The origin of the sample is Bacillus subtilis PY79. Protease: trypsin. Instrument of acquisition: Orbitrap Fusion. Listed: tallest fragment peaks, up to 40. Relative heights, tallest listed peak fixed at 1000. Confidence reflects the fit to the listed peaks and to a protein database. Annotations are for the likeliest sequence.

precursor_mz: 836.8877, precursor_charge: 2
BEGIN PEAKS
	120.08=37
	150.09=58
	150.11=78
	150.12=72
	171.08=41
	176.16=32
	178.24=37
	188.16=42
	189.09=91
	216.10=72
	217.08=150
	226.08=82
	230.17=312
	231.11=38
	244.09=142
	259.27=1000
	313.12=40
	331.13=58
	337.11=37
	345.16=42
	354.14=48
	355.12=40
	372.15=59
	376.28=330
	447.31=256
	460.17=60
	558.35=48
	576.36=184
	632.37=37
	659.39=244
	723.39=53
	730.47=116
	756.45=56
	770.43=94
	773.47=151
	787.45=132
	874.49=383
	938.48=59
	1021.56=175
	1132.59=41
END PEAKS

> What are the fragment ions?
immonium F at 120.08, a2+ at 189.09, b2+ at 217.08, cleaved tag at 230.17, b3-H2O+ at 313.12, b3+ at 331.13, NEQ-H2O internal at 354.14, NEQ internal at 372.15, y1+ at 376.28, y2+ at 447.31, b4+ at 460.17, y3-H2O+ at 558.35, y3+ at 576.36, y4-CH4SO+ at 659.39, y4+ at 723.39, y5-CH4SO+ at 787.45, y6-CH4SO+ at 874.49, y6+ at 938.48, y7-CH4SO+ at 1021.56

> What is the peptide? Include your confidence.
SENEQFSQM[+15.9949]EAK[+229.1629], secure